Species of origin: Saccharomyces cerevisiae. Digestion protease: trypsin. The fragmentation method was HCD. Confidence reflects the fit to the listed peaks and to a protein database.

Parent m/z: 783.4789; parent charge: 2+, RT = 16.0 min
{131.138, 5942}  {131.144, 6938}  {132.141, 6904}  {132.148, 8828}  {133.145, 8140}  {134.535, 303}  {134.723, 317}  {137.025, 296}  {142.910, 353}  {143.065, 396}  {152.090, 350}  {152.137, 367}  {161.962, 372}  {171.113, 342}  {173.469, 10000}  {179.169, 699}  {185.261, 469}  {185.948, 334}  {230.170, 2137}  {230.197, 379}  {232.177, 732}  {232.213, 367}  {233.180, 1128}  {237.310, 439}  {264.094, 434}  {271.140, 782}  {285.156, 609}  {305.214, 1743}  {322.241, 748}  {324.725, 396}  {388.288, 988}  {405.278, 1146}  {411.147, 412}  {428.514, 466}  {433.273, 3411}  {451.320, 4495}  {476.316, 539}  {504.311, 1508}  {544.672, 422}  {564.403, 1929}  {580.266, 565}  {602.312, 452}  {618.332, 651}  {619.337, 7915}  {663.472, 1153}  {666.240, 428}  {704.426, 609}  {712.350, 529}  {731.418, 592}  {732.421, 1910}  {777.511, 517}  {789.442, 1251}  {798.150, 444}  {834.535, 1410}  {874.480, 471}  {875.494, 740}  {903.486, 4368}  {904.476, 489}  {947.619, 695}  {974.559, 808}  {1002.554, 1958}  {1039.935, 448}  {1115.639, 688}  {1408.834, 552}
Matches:
1) (itraq8)-QADIGNVIK(itraq8), probability 99%
Chemical formula: C55[13C]14H120N18[15N]2O20
Calculated monoisotopic mass: 1564.9398 Da
Explained intensity: 39%
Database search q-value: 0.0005
Protein: Actin-related protein 2/3 complex subunit 5 (ARC15, P40518)
Protein positions: 90-98
Organism: Saccharomyces cerevisiae
Measured neutral mass: 1564.943 Da
Matched peaks: internal GNV 271.140, internal IGN 285.156, intact tag 305.214, a1 405.278, b1 433.273, y1 451.320, a2 476.316, b2 504.311, y2 564.403, b3-NH3 602.312, b3 619.337, y3 663.472, a4 704.426, b4 732.421, y4 777.511, b5 789.442, y5 834.535, a6 875.494, b6 903.486, b6 M+1 904.476, y6 947.619, a7 974.559, b7 1002.554, b8 1115.639